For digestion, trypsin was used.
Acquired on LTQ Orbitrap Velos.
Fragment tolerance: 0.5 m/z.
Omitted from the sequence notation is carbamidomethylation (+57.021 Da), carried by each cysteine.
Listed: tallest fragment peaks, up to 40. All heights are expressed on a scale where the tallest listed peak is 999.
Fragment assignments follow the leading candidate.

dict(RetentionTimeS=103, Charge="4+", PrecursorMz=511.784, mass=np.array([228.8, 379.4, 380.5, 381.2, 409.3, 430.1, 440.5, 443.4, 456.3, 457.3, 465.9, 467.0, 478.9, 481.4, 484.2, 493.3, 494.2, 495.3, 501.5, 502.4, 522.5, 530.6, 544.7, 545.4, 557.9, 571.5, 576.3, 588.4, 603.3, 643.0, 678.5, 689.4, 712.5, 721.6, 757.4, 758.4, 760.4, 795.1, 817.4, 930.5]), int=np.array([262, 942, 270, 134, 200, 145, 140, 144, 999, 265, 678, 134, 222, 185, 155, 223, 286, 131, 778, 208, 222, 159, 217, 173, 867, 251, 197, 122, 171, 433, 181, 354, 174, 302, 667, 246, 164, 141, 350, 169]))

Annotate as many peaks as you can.
456.3	y4
228.8	y4(2+)
603.3	y5 +F
757.4	y7 +PG
379.4	y7(2+)
443.4	y8(2+) +Q
478.9	y9(2+) +A
522.5	y10(2+) +S
557.9	y11(2+) +A
643.0	y13(2+) +GL
678.5	y14(2+) +A
576.3	b5
689.4	b6 +L
760.4	b7 +A
817.4	b8 +G
930.5	b9 +L
465.9	b9(2+)
501.5	b10(2+) +A
544.7	b11(2+) +S
721.6	b15(2+)
795.1	b16(2+) +F
571.5	b12-H2O(2+)
712.5	b15-H2O(2+)
457.3	y4 13C
758.4	y7 13C

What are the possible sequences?
IFSDLLAGLASAQPGFPLAR
Chance of being right: 99%
Other candidates: -

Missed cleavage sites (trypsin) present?
No site was missed.

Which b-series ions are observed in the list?
b5, b6, b7, b8, b9, b10, b11, b15 and b16.

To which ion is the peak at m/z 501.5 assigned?
Assignment for m/z 501.5: b10(2+), i.e. the first 10 residues (IFSDLLAGLA), charge 2+.